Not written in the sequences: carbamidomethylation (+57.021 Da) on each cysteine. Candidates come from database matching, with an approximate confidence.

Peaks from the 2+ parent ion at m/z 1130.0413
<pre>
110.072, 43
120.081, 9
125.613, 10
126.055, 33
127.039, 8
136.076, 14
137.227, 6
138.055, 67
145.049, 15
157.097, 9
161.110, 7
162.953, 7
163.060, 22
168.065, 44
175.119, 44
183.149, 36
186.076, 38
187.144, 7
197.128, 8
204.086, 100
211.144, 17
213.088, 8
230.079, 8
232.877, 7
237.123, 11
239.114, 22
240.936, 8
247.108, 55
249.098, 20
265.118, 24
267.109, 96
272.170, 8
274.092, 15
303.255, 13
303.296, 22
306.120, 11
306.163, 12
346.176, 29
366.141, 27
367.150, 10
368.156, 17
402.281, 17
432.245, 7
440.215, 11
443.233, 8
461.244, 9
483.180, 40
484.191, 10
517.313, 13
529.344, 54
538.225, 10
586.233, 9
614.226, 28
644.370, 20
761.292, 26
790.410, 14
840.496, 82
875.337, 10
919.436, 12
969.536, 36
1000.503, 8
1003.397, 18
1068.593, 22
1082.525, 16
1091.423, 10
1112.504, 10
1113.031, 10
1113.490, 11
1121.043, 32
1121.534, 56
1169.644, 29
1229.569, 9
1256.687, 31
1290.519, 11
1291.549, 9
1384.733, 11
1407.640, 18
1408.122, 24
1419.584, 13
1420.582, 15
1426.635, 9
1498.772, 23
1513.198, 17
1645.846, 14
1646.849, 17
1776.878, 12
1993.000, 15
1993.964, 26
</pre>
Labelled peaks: y1 +R (175.119) | y4 +QLL (529.344) | y5 +D (644.370) | y7 +PV (840.496) | y8 +E (969.536) | y9 +V (1068.593) | y10 +T (1169.644) | y11 +S (1256.687) | y12 +Q (1384.733) | y13 +N (1498.772) | y14 +F (1645.846) | y15 +M (1776.878) | y17 +TD (1993.000) | b2 +HE (267.109) | b3 +T (368.156) | b4 +D (483.180) | b5 +M (614.226) | b6 +F (761.292) | b7 +N (875.337) | b8 +Q (1003.397) | b11 +STV (1290.519) | b12 +E (1419.584) | b2-18 (249.098) | a2 (239.114) | p-18^2 (1121.043) | p-17^2 (1121.534) | int. PV (197.128) | int. PVDQ (440.215) | imm H (110.072) | imm F (120.081) | b12 isotope (1420.582) | y14 isotope (1646.849)
Peptide matches:
- HETDMFNQSTVEPVDQLLR | confident
Calculated mass: 2258.0637 Da
Mass error: +1.9 ppm
Matched intensity: 47%
Observed mass: 2258.068 Da

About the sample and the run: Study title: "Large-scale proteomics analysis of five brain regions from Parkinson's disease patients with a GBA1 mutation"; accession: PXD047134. The sample was taken from Homo sapiens. Experimental condition: material: brain tissue; clinical group: control. The proteins had been digested by trypsin. MS instrument: Q Exactive HF | fragmentation: HCD.